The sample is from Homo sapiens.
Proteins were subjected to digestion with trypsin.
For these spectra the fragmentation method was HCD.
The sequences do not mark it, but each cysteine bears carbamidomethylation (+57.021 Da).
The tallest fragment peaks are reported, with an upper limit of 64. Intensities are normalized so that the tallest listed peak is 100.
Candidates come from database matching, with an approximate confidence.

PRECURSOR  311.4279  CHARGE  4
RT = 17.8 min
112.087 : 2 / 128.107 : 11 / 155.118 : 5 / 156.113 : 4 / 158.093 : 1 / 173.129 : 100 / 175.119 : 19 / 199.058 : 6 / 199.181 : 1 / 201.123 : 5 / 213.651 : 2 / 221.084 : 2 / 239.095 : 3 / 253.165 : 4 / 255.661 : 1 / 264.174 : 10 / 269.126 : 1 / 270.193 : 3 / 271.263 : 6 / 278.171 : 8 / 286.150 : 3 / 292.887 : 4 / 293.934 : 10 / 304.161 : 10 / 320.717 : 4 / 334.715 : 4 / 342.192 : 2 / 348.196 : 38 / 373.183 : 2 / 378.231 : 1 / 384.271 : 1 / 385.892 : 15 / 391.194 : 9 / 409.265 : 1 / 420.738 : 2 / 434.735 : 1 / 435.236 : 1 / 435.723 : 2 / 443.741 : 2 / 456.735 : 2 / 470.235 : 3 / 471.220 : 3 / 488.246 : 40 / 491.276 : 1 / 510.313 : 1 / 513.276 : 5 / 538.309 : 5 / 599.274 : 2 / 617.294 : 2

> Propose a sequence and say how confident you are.
SILRREPSER
Est. probability: 98%
Other possibilities: nothing close

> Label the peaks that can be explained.
- a2, 173.129
- y4, 488.246
- y8+++, 348.196
- y1, 175.119
- y9+++, 385.892
- y2, 304.161
- y3, 391.194
- b2, 201.123
- y8-NH3++, 513.276
- y4-H2O, 470.235
- y2-H2O, 286.150
- LR internal, 270.193
- y4-NH3, 471.220
- y7-NH3++, 456.735
- y5-H2O, 599.274
- R-NH3 immonium, 112.087
- y3-H2O, 373.183
- y5, 617.294
- y1-NH3, 158.093
- b6++, 378.231